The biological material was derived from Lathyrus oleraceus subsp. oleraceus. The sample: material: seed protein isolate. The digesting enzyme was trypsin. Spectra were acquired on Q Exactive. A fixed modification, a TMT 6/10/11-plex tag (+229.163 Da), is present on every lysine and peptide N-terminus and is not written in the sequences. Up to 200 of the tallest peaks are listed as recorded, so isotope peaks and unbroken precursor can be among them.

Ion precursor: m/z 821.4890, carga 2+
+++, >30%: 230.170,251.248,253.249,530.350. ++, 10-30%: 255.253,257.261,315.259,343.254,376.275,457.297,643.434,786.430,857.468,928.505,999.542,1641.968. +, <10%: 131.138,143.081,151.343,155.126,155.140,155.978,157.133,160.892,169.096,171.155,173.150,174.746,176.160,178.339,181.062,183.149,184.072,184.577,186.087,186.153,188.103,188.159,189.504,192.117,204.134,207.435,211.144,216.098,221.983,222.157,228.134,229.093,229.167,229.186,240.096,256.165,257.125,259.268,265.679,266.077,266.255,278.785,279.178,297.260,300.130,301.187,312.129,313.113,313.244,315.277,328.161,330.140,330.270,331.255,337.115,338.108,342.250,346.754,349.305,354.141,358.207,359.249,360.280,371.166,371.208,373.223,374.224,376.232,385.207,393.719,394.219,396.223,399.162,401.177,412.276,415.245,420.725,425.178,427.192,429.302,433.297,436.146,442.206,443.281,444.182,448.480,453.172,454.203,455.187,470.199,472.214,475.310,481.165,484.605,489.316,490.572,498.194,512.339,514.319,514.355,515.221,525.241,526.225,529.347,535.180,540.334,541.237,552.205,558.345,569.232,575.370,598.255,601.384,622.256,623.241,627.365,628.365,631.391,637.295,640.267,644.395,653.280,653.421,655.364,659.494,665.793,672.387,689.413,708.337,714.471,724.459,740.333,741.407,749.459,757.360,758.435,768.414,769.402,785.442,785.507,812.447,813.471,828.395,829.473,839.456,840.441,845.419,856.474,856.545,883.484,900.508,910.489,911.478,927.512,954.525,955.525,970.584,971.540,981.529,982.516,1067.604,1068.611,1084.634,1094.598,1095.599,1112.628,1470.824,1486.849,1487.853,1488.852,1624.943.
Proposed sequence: LNTNNAAALPGK [secure]
Molecular formula: C66[13C]8H126N18[15N]2O21; Calculated mass: 1640.9615 Da; Intensity explained: 57%
Peak labels: 530.350 -> y3 | 230.170 -> whole tag | 928.505 -> b7 | 999.542 -> b8 | 857.468 -> b6 | 786.430 -> b5 | 343.254 -> b1 | 376.275 -> y1 | 457.297 -> b2 | 1641.968 -> precursor | 315.259 -> a1 | 643.434 -> y4 | 672.387 -> b4 | 1112.628 -> b9 | 829.473 -> a6 | 558.345 -> b3 | 982.516 -> b8-NH3 | 714.471 -> y5 | 131.138 -> tag reporter | 758.435 -> a5 | 911.478 -> b7-NH3 | 900.508 -> a7 | 785.507 -> y6 | 971.540 -> a8 | 433.297 -> y2 | 429.302 -> a2 | 1084.634 -> y9 | 1095.599 -> b9-NH3 | 644.395 -> a4 | 840.441 -> b6-NH3 | 856.545 -> y7 | 216.098 -> internal-NT | 769.402 -> b5-NH3 | 229.093 -> internal-NN | 512.339 -> y3-H2O | 1067.604 -> y9-NH3 | 371.166 -> internal-NNAA | 910.489 -> b7-H2O | 328.161 -> internal-NAAA | 970.584 -> y8 | 540.334 -> b3-H2O | 300.130 -> internal-NNA | 839.456 -> b6-H2O | 768.414 -> b5-H2O | 444.182 -> internal-NTNN | 330.140 -> internal-NTN | 186.087 -> internal-NA | 401.177 -> internal-TNNA | 257.125 -> internal-NAA | 981.529 -> b8-H2O | 359.249 -> y1-NH3 | 655.364 -> b4-NH3 | 183.149 -> internal-LP-CO | 143.081 -> internal-AA | 312.129 -> internal-NTN-H2O | 188.103 -> internal-NT-CO | 256.165 -> internal-AAL | 211.144 -> internal-LP | 1068.611 -> y9-NH3+i